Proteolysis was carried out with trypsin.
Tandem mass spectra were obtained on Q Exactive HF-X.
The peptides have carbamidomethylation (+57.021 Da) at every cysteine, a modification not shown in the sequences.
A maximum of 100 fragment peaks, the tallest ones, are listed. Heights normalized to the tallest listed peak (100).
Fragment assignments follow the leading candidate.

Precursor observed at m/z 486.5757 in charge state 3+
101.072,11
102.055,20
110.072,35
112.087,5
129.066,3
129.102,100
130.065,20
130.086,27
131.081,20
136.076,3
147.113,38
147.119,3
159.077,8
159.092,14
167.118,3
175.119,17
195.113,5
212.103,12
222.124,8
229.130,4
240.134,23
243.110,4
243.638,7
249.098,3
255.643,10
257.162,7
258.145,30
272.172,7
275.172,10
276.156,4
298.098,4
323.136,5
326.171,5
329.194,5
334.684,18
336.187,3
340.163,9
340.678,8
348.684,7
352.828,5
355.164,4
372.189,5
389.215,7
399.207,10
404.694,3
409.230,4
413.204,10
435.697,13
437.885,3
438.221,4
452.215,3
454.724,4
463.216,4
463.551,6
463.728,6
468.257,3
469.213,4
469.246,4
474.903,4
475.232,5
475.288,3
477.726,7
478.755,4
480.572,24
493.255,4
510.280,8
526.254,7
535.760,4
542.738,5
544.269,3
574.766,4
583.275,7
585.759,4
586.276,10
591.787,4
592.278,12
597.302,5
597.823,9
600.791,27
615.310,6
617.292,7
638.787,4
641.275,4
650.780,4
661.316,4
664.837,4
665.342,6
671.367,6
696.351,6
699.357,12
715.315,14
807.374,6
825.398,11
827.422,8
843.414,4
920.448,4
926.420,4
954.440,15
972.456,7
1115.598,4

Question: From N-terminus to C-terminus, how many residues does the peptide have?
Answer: A total of 11 residues.

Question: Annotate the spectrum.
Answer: 147.113 (y1 +K) | 275.172 (y2 +Q) | 389.215 (y3 +N) | 195.113 (y3^2+) | 243.638 (y4^2+ +P) | 615.310 (y5 +E) | 600.791 (y9^2+) | 664.837 (y10^2+ +K) | 258.145 (b2 +EK) | 372.189 (b3 +N) | 843.414 (b6 +RWE) | 972.456 (b7 +E) | 592.278 (b9^2+ +PN) | 129.102 (y1-H2O) | 130.086 (y1-NH3) | 257.162 (y2-H2O) | 468.257 (y4-H2O) | 469.246 (y4-NH3) | 597.302 (y5-H2O) | 591.787 (y9-H2O^2+) | 240.134 (b2-H2O) | 355.164 (b3-NH3) | 510.280 (b4-H2O) | 255.643 (b4-H2O^2+) | 696.351 (b5-H2O) | 348.684 (b5-H2O^2+) | 825.398 (b6-H2O) | 413.204 (b6-H2O^2+) | 954.440 (b7-H2O) | 477.726 (b7-H2O^2+) | 526.254 (b8-H2O^2+) | 583.275 (b9-H2O^2+) | 102.055 (a1) | 480.572 (prec-H2O^3+) | 212.103 (internal PN) | 243.110 (internal NQ) | 340.163 (internal PNQ) | 586.276 (internal NRWE) | 101.072 (imm(Q)) | 112.087 (imm(R-NH3)) | 159.092 (imm(W))

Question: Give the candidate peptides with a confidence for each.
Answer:
* EKNRWEEPNQK, 99%